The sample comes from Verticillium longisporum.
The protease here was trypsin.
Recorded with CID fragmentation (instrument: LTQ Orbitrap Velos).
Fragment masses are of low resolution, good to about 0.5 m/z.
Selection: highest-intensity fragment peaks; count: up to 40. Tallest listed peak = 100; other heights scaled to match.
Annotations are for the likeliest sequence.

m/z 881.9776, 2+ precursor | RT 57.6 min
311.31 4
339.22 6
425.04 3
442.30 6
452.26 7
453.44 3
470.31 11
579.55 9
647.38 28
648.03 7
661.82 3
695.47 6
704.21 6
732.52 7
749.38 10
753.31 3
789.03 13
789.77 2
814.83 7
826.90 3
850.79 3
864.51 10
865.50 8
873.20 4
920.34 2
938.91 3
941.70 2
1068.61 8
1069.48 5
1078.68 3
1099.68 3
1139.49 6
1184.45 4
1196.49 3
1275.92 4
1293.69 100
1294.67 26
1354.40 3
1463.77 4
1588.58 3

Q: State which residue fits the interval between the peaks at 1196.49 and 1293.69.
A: Taking the difference yields 97.20, in agreement with proline (P), residue mass 97.05.

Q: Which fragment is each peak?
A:
* 579.55 = y5
* 749.38 = y7 +GI
* 864.51 = y8 +D
* 1068.61 = y10 +GF
* 1139.49 = y11 +A
* 1196.49 = y12 +G
* 1293.69 = y13 +P
* 647.38 = y13(2+)
* 1463.77 = y15 +GL
* 789.03 = y16(2+) +I
* 470.31 = b5
* 695.47 = b8 +PGA
* 339.22 = b4-18
* 452.26 = b5-18
* 442.30 = a5
* 873.20 = precursor-18(2+)
* 1069.48 = y10 13C
* 1294.67 = y13 13C

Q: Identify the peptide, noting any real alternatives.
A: SVIGLPGAGFDGIGLYAR
Estimated probability: 0.99
Other contenders: none found

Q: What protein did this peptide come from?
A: alpha-galactosidase (BN1708_003546, A0A0G4LLM6), residues 101 to 118 (other genes whose proteins hold it: 3).